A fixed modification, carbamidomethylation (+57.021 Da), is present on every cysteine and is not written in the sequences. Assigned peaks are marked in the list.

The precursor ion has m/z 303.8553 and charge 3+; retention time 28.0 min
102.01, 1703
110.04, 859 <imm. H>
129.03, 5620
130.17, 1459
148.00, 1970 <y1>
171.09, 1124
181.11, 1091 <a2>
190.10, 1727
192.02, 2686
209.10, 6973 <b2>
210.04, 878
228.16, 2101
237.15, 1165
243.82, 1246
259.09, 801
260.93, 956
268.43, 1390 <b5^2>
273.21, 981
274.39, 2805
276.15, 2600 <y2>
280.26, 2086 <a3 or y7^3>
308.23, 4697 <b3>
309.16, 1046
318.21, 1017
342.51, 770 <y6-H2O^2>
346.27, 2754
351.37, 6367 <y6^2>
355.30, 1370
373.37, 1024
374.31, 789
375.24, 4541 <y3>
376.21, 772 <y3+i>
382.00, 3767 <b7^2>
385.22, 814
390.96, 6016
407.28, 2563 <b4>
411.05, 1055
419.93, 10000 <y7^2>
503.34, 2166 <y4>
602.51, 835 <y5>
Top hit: AHVVKVKE (0.99)
PTMs: none; Calculated monoisotopic mass: 908.5444 Da; Mass error: -0.3 ppm; Explained intensity: 57%; From protein: Putative proline--tRNA ligase C19C7.06 (prs1, O60155); Residues: 618-625; Organism: Schizosaccharomyces pombe; Precursor neutral mass: 908.544 Da; Cleavage: one end was not made by the enzyme; Residues the ladder does not order: none

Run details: Origin (species): Schizosaccharomyces pombe OY26. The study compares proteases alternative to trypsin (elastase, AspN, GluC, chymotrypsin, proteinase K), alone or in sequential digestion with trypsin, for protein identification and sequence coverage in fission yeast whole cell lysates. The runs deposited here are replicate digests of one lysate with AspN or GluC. The sample: strain: oy26; material: whole cell lysate; extract: in-gel digest with GluC. The enzyme used for digestion was Glu-C. How were the spectra acquired? On LTQ Orbitrap Elite, using CID. The fragment scans are low resolution (about ±0.5 m/z).